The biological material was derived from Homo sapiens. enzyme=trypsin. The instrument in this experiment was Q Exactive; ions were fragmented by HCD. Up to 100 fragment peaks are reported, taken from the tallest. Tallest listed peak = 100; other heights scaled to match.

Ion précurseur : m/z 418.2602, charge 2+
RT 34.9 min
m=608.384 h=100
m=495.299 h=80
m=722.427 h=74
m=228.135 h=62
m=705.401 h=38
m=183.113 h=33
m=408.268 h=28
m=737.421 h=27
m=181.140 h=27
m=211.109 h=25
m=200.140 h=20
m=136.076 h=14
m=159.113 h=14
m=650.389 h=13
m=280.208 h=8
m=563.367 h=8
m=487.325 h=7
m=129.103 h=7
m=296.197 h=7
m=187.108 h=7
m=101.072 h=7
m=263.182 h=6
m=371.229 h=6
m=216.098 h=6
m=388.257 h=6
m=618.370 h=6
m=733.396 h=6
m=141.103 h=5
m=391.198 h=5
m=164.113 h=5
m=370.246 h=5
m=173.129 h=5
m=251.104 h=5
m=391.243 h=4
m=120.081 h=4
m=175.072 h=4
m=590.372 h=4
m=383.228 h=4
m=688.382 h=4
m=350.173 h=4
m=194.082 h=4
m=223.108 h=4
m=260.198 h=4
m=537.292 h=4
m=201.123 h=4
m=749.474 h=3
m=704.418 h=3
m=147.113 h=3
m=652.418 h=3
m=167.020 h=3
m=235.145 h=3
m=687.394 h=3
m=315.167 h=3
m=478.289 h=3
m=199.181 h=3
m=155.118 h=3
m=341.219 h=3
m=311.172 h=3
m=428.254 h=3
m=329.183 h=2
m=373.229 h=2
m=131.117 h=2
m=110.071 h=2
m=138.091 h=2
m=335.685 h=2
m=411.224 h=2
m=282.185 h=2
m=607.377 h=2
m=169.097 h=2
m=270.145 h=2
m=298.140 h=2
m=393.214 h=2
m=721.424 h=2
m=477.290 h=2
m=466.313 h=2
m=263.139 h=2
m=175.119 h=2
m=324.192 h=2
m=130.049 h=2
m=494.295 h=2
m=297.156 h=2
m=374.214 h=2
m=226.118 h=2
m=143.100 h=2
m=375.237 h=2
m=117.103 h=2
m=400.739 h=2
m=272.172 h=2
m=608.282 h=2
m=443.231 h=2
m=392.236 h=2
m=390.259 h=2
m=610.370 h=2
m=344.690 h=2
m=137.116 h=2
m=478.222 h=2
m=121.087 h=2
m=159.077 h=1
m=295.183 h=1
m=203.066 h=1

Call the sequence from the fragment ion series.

A precursor at m/z 418.2602 with charge 2+ means a neutral mass of 834.506 Da.

We read the y series from the C-terminus, starting from water plus a proton (19.018):
y1 181.140: +162.122 = R(+6.02)
y2 280.208: +99.068 = V
y3 408.268: +128.060 = Q
y4 495.299: +87.031 = S
y5 608.384: +113.085 = L/I
y6 722.427: +114.043 = N
Step from the final y ion to the whole peptide (MH+): 113.09 = L/I

The b ladder begins at 1.007 (a proton) and is read from the N-terminus:
b2 228.135: +227.128 = a gap that may be A + R, or L/I + N, or Q + V (this step gives no order)
b3 341.219: +113.084 = L/I
b4 428.254: +87.035 = S
The last b ion falls 389.25 short of MH+ minus water, which corresponds to a stretch that the mass alone does not identify

The assignment is LNLSQVR(+6.02), and calculation gives its mass as 834.502 Da. Telling L from I takes more than these masses.

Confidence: near certain
Peak annotations:
y1 181.140
y2 280.208
y3 408.268
y4 495.299
y5 608.384
y6 722.427
b2 228.135
b3 341.219
b4 428.254
y1-NH3 164.113
y2-NH3 263.182
y3-H2O 390.259
y3-NH3 391.243
y4-H2O 477.290
y5-H2O 590.372
y6-H2O 704.418
y6-NH3 705.401
b2-NH3 211.109
b3-NH3 324.192
b4-NH3 411.224
a2 200.140
int. LS-CO 173.129
int. LS-H2O 183.113
int. LS 201.123
int. SQ 216.098
int. NLS-H2O 297.156
int. LSQ-H2O 311.172
int. NLS 315.167
int. LSQ 329.183
imm Q 101.072